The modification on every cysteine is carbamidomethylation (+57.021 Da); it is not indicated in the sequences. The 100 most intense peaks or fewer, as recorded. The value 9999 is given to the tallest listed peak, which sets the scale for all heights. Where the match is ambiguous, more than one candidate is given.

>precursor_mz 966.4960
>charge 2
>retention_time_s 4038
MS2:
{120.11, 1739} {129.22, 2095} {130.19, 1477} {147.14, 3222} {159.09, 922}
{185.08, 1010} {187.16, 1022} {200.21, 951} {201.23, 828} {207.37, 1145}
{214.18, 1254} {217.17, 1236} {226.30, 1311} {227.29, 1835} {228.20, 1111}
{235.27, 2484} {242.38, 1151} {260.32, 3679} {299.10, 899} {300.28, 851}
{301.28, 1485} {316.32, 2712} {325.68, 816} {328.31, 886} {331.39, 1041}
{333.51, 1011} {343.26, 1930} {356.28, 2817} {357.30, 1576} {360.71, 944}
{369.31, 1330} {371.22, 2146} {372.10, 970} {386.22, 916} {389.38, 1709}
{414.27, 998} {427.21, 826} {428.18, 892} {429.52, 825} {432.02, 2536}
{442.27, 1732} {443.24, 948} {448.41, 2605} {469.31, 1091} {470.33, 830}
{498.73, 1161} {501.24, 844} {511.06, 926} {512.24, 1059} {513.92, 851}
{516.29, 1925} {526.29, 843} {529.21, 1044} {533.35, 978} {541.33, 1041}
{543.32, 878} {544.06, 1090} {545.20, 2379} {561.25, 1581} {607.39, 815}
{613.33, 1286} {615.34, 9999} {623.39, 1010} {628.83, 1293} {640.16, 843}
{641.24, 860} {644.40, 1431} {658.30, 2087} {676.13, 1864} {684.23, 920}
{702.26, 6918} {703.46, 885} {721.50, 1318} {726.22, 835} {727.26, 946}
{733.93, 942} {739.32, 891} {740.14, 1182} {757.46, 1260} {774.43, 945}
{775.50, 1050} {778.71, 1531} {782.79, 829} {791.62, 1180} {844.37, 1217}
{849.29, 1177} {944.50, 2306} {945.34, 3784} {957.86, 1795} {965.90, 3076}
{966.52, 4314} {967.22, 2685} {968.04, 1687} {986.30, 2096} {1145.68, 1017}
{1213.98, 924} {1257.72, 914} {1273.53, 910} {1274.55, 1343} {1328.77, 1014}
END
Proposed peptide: FSVNLDVK[+43.0058]HFSPEELK
Conf.: 90%
Close rivals: none
PTMs: carbamylation on K8 | Bond coverage: 9 of 15 | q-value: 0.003 | Source protein: Alpha-crystallin B chain (Cryab, P23927) | Position in protein: 75-90 | Stretches of unproven order: F1-S2, V3-N4, D6-V7, K8-F10, P12-E13
Peak assignments: 147.14 is y1, 260.32 is y2, 389.38 is y3, 615.34 is y5, 702.26 is y6, 235.27 is b2, 448.41 is b4, 561.25 is b5, 775.50 is b7, 371.22 is y3-H2O, 501.24 is y4-NH3, 217.17 is b2-H2O, 316.32 is b3-H2O, 543.32 is b5-H2O, 658.30 is b6-H2O, 757.46 is b7-H2O, 533.35 is a5

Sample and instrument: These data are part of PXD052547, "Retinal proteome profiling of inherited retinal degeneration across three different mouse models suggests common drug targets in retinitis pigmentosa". Derived from Mus musculus. Sample details: material: retina; genotype: RhoP23H/WT heterozygous; health: retinitis pigmentosa model (autosomal dominant). The protease used was trypsin. How were the spectra acquired? On Orbitrap Fusion Lumos, using HCD. Fragment masses are of low resolution, good to about 0.5 m/z.